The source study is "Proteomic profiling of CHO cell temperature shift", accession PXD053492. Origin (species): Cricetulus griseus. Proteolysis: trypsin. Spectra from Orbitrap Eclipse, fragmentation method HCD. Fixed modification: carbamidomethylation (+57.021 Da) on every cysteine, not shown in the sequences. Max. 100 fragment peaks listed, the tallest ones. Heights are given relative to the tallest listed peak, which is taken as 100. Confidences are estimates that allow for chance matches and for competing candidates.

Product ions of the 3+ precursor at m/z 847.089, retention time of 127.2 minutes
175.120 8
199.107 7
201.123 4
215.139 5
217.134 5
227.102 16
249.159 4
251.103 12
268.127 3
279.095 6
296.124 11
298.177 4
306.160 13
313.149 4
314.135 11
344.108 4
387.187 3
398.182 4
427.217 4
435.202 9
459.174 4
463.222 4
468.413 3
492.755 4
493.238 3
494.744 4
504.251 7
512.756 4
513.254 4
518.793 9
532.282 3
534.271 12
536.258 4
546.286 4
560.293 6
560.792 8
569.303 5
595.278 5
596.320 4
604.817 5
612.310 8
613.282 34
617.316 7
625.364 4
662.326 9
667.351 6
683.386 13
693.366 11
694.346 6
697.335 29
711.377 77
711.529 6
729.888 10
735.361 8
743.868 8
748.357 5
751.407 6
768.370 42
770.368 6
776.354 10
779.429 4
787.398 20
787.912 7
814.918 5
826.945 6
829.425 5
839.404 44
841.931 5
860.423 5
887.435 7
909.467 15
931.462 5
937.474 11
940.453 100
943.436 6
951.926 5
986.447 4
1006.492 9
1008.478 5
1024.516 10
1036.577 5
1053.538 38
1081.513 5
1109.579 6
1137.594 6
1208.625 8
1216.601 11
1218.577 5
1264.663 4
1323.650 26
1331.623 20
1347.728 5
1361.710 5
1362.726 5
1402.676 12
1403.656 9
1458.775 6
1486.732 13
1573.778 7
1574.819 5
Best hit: ERQPTVPESLADYITAAYVEMR
Reliability: 0.99
Could also be: n/a
Modified residues: none | Molecular formula: C111H175N29O37S | Calculated monoisotopic mass: 2538.2424 Da | Explained intensity: 71% | Backbone bonds with an ion: 16 of 21 | From protein: DNA replication licensing factor MCM7 (Mcm7, A0A8C2MVH8) | Species: Cricetulus griseus | Precursor neutral mass: 2538.245 Da
Marked peaks: 175.120 y1 | 306.160 y2 | 435.202 y3 | 534.271 y4 | 697.335 y5 | 768.370 y6 | 839.404 y7 | 940.453 y8 | 1053.538 y9 | 1216.601 y10 | 1331.623 y11 | 1402.676 y12 | 612.310 b5 | 711.377 b6 | 937.474 b8 | 1024.516 b9 | 512.756 b9^2 | 1137.594 b10 | 569.303 b10^2 | 1208.625 b11 | 604.817 b11^2 | 1323.650 b12 | 662.326 b12^2 | 1486.732 b13 | 743.868 b13^2 | 595.278 b5-NH3 | 693.366 b6-H2O | 694.346 b6-NH3 | 1006.492 b9-H2O | 504.251 b9-NH3^2 | 560.293 b10-H2O^2 | 560.792 b10-NH3^2 | 841.931 b15-H2O^2 | 683.386 a6 | 199.107 int(PT) | 201.123 int(TV) | 215.139 int(IT) | 227.102 int(PE) | 251.103 int(DY-CO) | 279.095 int(DY) | 296.124 int(PES-H2O) | 298.177 int(PTV) | 314.135 int(PES) | 387.187 int(SLAD) | 427.217 int(TVPE) | 463.222 int(LADY) | 613.282 int(PESLAD) | 513.254 b9^2 M+1